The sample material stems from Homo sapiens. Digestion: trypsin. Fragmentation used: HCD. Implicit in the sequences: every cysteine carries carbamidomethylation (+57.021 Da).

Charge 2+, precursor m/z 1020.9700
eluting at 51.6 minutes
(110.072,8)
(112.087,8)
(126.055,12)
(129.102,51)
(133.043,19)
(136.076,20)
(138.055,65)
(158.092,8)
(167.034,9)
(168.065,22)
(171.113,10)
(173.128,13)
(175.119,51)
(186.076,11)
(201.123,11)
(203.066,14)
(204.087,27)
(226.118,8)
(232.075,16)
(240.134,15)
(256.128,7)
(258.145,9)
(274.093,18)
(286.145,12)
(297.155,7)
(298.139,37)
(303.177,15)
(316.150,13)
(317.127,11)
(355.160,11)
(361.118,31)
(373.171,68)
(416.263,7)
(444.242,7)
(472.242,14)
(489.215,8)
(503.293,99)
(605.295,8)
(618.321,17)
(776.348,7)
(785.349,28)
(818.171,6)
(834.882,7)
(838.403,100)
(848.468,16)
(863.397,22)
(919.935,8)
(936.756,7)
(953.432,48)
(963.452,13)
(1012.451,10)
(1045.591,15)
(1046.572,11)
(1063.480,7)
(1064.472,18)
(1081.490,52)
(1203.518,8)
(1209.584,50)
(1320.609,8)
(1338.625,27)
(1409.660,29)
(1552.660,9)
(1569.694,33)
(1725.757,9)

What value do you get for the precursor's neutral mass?
M = (m/z − 1.00728) × 2 = 2039.925 Da.

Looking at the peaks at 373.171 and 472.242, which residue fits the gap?
Taking the difference yields 99.071, in agreement with valine (V), residue mass 99.068.

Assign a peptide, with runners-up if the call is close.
{"DSIGVCAEKQDGYDSLQR": "very strong, 99%"}

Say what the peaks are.
112.087: imm R-NH3 | 133.043: imm C(cam) | 136.076: imm Y | 158.092: y1-NH3 | 171.113: int IG | 173.128: int SI-CO | 175.119: y1 | 201.123: int SI | 203.066: b2 | 232.075: int CA | 240.134: int EK-H2O | 258.145: int EK | 298.139: b3-H2O | 303.177: y2 | 316.150: b3 | 317.127: int GVC | 355.160: b4-H2O | 361.118: int CAE | 373.171: b4 | 416.263: y3 | 444.242: a5 | 472.242: b5 | 489.215: int CAEK | 503.293: y4 | 605.295: y10 2+ | 618.321: y5 | 776.348: y13-H2O 2+ | 785.349: y13 2+ | 834.882: y14 2+ | 838.403: y7 | 863.397: y15 2+ | 919.935: y16 2+ | 953.432: y8 | 963.452: y17 2+ | 1012.451: precursor-NH3 2+ | 1063.480: y9-H2O | 1064.472: y9-NH3 | 1081.490: y9 | 1203.518: b11 | 1209.584: y10 | 1320.609: y11-H2O | 1338.625: y11 | 1409.660: y12 | 1552.660: y13-NH3 | 1569.694: y13